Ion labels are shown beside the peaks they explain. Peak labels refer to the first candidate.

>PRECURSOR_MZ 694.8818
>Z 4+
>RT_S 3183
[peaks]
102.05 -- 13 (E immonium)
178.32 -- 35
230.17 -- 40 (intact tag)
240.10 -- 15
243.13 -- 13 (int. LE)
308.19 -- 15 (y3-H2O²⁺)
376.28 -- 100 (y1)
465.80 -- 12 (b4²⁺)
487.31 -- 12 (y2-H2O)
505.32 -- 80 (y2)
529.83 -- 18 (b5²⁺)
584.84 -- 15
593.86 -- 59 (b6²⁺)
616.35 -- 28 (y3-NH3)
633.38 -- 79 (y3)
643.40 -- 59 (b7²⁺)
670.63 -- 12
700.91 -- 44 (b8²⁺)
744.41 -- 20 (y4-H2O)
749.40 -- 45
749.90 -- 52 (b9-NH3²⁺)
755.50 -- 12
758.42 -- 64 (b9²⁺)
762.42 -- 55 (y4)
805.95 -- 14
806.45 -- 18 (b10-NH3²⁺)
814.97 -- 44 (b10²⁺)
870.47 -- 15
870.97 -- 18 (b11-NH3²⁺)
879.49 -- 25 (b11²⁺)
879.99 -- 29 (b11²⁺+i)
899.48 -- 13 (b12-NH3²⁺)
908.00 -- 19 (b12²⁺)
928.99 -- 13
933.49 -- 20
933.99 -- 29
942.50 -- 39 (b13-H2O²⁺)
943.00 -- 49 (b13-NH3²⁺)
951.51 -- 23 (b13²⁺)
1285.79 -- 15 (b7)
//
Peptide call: (tmt)-TK(tmt)LEQQVDDLEGSLEQEK(tmt)
Confidence: very high, 99%
Monoisotopic mass: 2775.5111 Da
Explained intensity: 82%
Cleavages seen: 14 of 17
Measured neutral mass: 2775.498 Da
Residues whose order the peaks leave open: T1-E4

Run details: The sample was taken from Mus musculus. The proteins had been digested by trypsin. The peptides were measured on Orbitrap Fusion Lumos.